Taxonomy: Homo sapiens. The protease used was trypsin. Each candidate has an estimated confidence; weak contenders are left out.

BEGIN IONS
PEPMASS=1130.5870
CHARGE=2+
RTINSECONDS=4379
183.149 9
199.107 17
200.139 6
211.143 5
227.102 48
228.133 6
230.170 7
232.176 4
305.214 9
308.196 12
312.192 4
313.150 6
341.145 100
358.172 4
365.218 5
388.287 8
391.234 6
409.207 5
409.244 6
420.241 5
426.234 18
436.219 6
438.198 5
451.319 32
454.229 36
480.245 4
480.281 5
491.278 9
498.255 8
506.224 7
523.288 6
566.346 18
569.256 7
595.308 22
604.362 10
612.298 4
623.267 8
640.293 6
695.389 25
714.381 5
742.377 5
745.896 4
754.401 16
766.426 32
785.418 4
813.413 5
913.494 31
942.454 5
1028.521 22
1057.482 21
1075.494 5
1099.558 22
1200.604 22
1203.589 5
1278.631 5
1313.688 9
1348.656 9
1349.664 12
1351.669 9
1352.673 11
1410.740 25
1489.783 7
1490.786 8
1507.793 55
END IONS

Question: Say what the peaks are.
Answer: {"451.319": "y1 +K[TMTpro]", "566.346": "y2 +D", "695.389": "y3 +E", "766.426": "y4 +A", "913.494": "y5 +F", "1028.521": "y6 +D", "1099.558": "y7 +A", "1200.604": "y8 +T", "1313.688": "y9 +L", "1410.740": "y10 +P", "1507.793": "y11 +P", "754.401": "y11++", "640.293": "b6", "1489.783": "y11-H2O", "623.267": "b6-NH3", "612.298": "a6", "308.196": "internal LPP", "312.192": "internal PLT", "341.145": "internal PEN", "409.244": "internal PPLT", "454.229": "internal IPEN", "480.281": "internal PPLTA", "498.255": "internal PLTAD", "595.308": "internal PPLTAD", "305.214": "whole tag", "1490.786": "y11-H2O 13C"}

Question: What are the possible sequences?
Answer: DAIPENLPPLTADFAEDK[TMTpro] - 99%

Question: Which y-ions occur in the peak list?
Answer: y1, y2, y3, y4, y5, y6, y7, y8, y9, y10 and y11.

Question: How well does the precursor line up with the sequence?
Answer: Using the theoretical m/z of 1130.5870, one obtains an error of 0.0 ppm.

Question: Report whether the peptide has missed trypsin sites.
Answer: The peptide contains none.